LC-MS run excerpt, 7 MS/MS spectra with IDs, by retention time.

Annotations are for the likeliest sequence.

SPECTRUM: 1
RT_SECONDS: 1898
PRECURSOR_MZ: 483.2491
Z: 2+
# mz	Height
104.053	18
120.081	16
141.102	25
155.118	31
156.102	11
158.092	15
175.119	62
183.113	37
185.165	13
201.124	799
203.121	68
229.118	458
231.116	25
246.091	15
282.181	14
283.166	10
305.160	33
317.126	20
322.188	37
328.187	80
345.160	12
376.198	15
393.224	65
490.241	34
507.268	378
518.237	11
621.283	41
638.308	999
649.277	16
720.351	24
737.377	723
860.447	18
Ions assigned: y1 +R = 175.119; y2 +F = 322.188; y3 +A = 393.224; y4 +N = 507.268; y5 +M = 638.308; y6 +V = 737.377; b2 +DL = 229.118; b3 +V = 328.187; y1-NH3 = 158.092; y2-NH3 = 305.160; y3-NH3 = 376.198; y4-NH3 = 490.241; y5-NH3 = 621.283; y6-NH3 = 720.351; a2 = 201.124; int VM-CO = 203.121; int VM = 231.116; int MN = 246.091; int MNA = 317.126; int VMN = 345.160; imm. M = 104.053; imm. F = 120.081
Likeliest peptide: DLVMNAFR
Match probability: 0.99
Mods: none | Share of listed intensity explained: 95% | Bond coverage: 6 of 7 | Observed mass: 964.484 Da

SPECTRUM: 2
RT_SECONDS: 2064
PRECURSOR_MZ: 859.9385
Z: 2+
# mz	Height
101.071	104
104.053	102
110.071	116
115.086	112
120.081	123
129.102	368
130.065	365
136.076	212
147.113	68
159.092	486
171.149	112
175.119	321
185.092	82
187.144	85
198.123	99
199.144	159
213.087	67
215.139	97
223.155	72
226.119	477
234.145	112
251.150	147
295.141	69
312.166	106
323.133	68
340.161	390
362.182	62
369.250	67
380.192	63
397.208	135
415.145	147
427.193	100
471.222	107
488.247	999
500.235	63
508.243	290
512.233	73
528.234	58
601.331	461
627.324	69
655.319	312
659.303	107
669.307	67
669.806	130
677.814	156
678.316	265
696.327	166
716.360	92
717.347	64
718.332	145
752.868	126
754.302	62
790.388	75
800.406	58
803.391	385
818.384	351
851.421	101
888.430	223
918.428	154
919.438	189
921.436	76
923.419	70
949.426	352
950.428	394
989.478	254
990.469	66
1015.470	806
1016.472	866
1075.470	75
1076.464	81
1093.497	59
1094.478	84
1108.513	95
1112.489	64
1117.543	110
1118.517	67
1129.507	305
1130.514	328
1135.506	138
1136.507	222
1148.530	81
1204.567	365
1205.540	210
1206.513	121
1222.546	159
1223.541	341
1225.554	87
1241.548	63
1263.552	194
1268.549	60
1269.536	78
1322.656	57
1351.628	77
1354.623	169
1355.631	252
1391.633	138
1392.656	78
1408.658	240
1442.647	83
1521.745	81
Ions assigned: y1 +K = 147.113; y2 +S = 234.145; y3 +Y = 397.208; y4 +D = 512.233; y5 +F = 659.303; y9 = 1148.530; y10 +D = 1263.552; y11 +K = 1391.633; y11^2 = 696.327; y12^2 +I = 752.868; y13^2 +T = 803.391; b2 +LT = 215.139; b7 = 800.406; b11 = 1322.656; y1-H2O = 129.102; y8-H2O = 1016.472; y9-H2O = 1130.514; a2 = 187.144; p-NH3^2 = 851.421; imm. F = 120.081; imm. Y = 136.076
Likeliest peptide: LTIKDNDFLFDYSK
Match probability: 0.99
Mods: none | Share of listed intensity explained: 22% | Bond coverage: 11 of 13 | Observed mass: 1717.862 Da
Looks chimeric with: HLEQFYMWSPQNPDSDIPTDR, charge 3, m/z 859.39; its peaks: y1 = 175.119; b2 = 251.150; b3 = 380.192; y4 = 488.247; y5 = 601.331; b5 = 655.319; y6 = 716.360; b6 = 818.384; b7 = 949.426; y9 = 1015.470; y10 = 1129.507; b8 = 1135.506; y12 = 1354.623

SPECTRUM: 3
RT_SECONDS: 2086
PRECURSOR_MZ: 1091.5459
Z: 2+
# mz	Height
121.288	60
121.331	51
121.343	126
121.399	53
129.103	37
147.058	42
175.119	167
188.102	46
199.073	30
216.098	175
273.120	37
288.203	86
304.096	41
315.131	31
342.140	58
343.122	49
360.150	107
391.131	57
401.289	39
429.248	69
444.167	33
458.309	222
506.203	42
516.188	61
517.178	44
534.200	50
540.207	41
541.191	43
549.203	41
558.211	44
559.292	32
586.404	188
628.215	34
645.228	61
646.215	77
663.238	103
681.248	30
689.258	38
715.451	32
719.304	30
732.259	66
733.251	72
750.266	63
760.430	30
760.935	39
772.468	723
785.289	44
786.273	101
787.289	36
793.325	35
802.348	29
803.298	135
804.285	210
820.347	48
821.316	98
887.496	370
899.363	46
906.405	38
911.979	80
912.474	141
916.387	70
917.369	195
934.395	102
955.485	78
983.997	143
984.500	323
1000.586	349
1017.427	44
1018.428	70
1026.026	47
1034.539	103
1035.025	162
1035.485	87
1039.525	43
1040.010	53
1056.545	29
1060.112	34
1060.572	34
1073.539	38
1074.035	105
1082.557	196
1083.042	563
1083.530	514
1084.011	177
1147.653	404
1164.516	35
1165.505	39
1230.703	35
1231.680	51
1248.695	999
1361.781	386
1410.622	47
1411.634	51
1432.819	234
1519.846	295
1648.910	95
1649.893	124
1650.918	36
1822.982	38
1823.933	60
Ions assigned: y1 +R = 175.119; y2 +L = 288.203; y3 +I = 401.289; y4 +G = 458.309; y5 +K = 586.404; y6 +E = 715.451; y7 +G = 772.468; y8 +D = 887.496; y9 +L = 1000.586; y10 +F = 1147.653; y11 +T = 1248.695; y12 +I = 1361.781; y13 +A = 1432.819; y14 +S = 1519.846; y14^2 = 760.430; y15 +E = 1648.910; y16^2 +C[+71.0371] = 911.979; y17^2 +S = 955.485; y18^2 +G = 983.997; y19^2 +T = 1034.539; b2 +NT = 216.098; b3 +G = 273.120; b4 +S = 360.150; b5 +C[+71.0371] = 534.200; b6 +E = 663.238; b7 +S = 750.266; b8 +A = 821.316; b9 +I = 934.395; b13 = 1410.622; y11-H2O = 1230.703; y11-NH3 = 1231.680; b2-NH3 = 199.073; b4-H2O = 342.140; b4-NH3 = 343.122; b5-H2O = 516.188; b5-NH3 = 517.178; b6-H2O = 645.228; b6-NH3 = 646.215; b7-H2O = 732.259; b7-NH3 = 733.251; b8-H2O = 803.298; b8-NH3 = 804.285; b9-H2O = 916.387; b9-NH3 = 917.369; b10-H2O = 1017.427; b10-NH3 = 1018.428; b11-H2O = 1164.516; a2 = 188.102; a5 = 506.203; a9 = 906.405; p-NH3^2 = 1083.042; int C[+71.0371]E = 304.096; int SC[+71.0371]E = 391.131; y14^2 13C = 760.935; y16^2 13C = 912.474; y18^2 13C = 984.500; b13 13C = 1411.634
Likeliest peptide: NTGSC[+71.0371]ESAITFLDGEKGILR
Match probability: 0.90
Observed mass: 2181.077 Da

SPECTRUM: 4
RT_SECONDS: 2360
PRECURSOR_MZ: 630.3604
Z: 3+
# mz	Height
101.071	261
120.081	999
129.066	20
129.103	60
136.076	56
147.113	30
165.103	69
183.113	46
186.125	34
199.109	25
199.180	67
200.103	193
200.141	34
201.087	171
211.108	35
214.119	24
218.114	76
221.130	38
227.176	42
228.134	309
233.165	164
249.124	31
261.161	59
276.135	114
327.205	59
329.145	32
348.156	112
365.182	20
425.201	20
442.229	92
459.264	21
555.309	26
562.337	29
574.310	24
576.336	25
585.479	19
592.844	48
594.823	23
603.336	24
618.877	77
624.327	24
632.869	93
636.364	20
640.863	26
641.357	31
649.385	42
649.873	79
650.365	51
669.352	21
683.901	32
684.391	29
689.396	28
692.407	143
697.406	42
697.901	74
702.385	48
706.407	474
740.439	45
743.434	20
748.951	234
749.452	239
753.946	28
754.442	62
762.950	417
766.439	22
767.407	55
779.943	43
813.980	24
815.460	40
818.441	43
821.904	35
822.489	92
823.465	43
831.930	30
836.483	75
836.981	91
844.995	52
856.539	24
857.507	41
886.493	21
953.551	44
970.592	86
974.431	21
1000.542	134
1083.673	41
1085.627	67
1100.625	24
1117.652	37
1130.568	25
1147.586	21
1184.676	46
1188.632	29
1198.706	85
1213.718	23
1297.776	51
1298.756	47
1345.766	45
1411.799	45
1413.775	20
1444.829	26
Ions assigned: y2 +QA = 218.114; y3 +F = 365.182; b2 +IN = 228.134; b3 +V = 327.205; b4 +D = 442.229; b5 +L = 555.309; b6 +N = 669.352; b8 +KR = 953.551; b10^2 +PT = 576.336; b11^2 +I = 632.869; b12 +F = 1411.799; b12^2 = 706.407; b13^2 +I = 762.950; b14^2 +F = 836.483; y2-H2O = 200.103; y2-NH3 = 201.087; y3-NH3 = 348.156; b2-NH3 = 211.108; b4-NH3 = 425.201; b12-H2O^2 = 697.406; b12-NH3^2 = 697.901; b13-H2O^2 = 753.946; b13-NH3^2 = 754.442; a2 = 200.141; a6 = 641.357; int NV-CO = 186.125; int PT = 199.109; int NV = 214.119; int IF-CO = 233.165; int IF = 261.161; int FQ = 276.135; int NVD = 329.145; int PTIF = 459.264; imm. Q = 101.071; imm. F = 120.081; b14^2 13C = 836.981
Likeliest peptide: INVDLNKRPTIFIFQA
Match probability: 0.99
Mods: none | Share of listed intensity explained: 58% | Bond coverage: 11 of 15 | Observed mass: 1888.059 Da

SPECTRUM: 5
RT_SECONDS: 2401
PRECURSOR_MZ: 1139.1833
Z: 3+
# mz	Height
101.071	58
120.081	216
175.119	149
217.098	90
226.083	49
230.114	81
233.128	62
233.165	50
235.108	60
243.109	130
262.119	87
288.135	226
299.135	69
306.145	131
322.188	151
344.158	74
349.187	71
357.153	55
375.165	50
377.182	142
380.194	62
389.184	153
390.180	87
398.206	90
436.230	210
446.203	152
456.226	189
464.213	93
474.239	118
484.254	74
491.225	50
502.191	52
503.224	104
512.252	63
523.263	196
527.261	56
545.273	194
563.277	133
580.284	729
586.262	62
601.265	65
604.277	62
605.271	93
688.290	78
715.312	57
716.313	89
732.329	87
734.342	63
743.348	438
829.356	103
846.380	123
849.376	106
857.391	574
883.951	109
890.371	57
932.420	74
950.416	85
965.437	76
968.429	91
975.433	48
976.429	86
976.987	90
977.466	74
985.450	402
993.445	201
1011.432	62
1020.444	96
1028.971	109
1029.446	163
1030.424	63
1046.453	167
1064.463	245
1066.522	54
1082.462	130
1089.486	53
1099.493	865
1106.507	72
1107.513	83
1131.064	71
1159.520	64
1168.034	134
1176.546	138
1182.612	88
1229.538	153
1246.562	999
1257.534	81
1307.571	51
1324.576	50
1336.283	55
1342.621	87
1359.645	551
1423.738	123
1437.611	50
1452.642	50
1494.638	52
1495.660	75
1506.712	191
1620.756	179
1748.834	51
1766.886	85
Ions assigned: y1 +R = 175.119; y2 +F = 322.188; y3 +N = 436.230; y4 +S = 523.263; y5 +G = 580.284; y6 +Y = 743.348; y7 +N = 857.391; y8 +Q = 985.450; y9 +N = 1099.493; y10 +F = 1246.562; y11 +L = 1359.645; y12 +F = 1506.712; y13 +N = 1620.756; y19^2 = 1176.546; b2 +FS = 235.108; b3 +A = 306.145; b4 +A = 377.182; b5 +S = 464.213; b6 +V = 563.277; b8 +GN = 734.342; b9 +D = 849.376; b10 +T = 950.416; b11 +N = 1064.463; b13 +PY = 1324.576; b14 +Q = 1452.642; y8-NH3 = 968.429; y9-NH3 = 1082.462; y10-NH3 = 1229.538; y11-NH3 = 1342.621; y19-NH3^2 = 1168.034; b2-H2O = 217.098; b3-H2O = 288.135; b5-H2O = 446.203; b6-H2O = 545.273; b10-H2O = 932.420; b11-H2O = 1046.453; a4 = 349.187; int TQ = 230.114; int QN = 243.109; int NF = 262.119; int QNT = 344.158; int NQN = 357.153; int NPY = 375.165; int PYQ = 389.184; int QNF = 390.180; int TQNF = 491.225; int NPYQ = 503.224; int PYQNT = 604.277; int PYQNTQ = 732.329; imm. Q = 101.071; imm. F = 120.081
Likeliest peptide: FSAASVGNDTNPYQNTQNFLFNQNYGSNFR
Match probability: 0.99
Mods: none | Share of listed intensity explained: 71% | Bond coverage: 24 of 29 | Observed mass: 3414.528 Da

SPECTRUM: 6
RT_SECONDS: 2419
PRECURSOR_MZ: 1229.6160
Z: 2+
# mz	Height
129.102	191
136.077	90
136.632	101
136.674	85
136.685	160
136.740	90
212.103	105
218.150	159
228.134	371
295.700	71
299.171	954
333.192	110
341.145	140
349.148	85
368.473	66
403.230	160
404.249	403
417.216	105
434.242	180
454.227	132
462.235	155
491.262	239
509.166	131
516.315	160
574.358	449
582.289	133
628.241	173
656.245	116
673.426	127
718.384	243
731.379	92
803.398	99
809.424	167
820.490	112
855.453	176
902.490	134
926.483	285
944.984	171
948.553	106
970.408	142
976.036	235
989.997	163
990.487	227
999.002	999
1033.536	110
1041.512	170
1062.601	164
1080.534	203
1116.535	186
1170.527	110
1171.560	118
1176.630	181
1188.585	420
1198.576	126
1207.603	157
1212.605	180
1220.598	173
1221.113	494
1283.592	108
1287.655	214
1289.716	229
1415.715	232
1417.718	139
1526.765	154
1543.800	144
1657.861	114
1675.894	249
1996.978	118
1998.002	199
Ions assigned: y2 +WK = 333.192; y4 +SA = 491.262; y7 +GGI = 718.384; y8 +H = 855.453; y9 +A = 926.483; y10 +D = 1041.512; y11 +F = 1188.585; y12 +V = 1287.655; y13 +Q = 1415.715; y18 = 1996.978; y18^2 = 999.002; y19^2 +Y = 1080.534; b2 +IN = 228.134; b3 +A = 299.171; b4 +Y = 462.235; b10 = 1171.560; b12 +VF = 1417.718; y1-H2O = 129.102; y14-NH3 = 1526.765; y18-H2O^2 = 989.997; y18-NH3^2 = 990.487; a4 = 434.242; p-H2O^2 = 1220.598; p-NH3^2 = 1221.113; int PN = 212.103; int PNE = 341.145; int NAY = 349.148; int PNEL = 454.227; int PNELQ = 582.289; imm. Y = 136.077
Likeliest peptide: INAYPNELQQVFDAHGGISAWK
Match probability: 0.99
Mods: none | Share of listed intensity explained: 55% | Bond coverage: 12 of 21 | Observed mass: 2457.217 Da

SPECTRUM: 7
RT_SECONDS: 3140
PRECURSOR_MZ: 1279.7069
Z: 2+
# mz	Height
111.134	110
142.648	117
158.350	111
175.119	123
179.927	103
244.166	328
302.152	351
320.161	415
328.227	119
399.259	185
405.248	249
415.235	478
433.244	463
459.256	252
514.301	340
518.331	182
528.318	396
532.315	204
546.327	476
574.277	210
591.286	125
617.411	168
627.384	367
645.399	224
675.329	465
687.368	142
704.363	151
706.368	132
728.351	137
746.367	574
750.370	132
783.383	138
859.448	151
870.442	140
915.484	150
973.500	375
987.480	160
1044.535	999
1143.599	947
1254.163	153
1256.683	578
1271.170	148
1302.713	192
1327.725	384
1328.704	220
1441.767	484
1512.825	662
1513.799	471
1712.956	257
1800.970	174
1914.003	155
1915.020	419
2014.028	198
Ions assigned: y2 +PK = 244.166; y4 +NT = 459.256; y5 +D = 574.277; y6 +T = 675.329; y7 +A = 746.367; y8 +I = 859.448; y9 +N = 973.500; y10 +A = 1044.535; y11 +V = 1143.599; y12 +I = 1256.683; y13 +A = 1327.725; y14 +N = 1441.767; y15 +A = 1512.825; y19 = 1914.003; b3 +FAT = 320.161; b4 +I = 433.244; b5 +L = 546.327; b6 +V = 645.399; b13 = 1302.713; y7-H2O = 728.351; b3-H2O = 302.152; b4-H2O = 415.235; b5-H2O = 528.318; b6-H2O = 627.384; b9-H2O = 915.484; a4 = 405.248; a5 = 518.331; p-NH3^2 = 1271.170; int ATIL = 399.259
Likeliest peptide: FATILVNSSLANAIVANIATDNTPK
Match probability: 0.90
Mods: none | Share of listed intensity explained: 71% | Bond coverage: 17 of 24 | Observed mass: 2557.399 Da

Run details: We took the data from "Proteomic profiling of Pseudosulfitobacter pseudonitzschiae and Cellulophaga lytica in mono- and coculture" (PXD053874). Organisms in this study: Cellulophaga lytica and Pseudosulfitobacter pseudonitzschiae. Conditions of this sample: material: cells from agar colonies; medium: RMAR agar (1.2% agar). The digest was prepared with trypsin. Data were collected with HCD fragmentation on Orbitrap Exploris 480.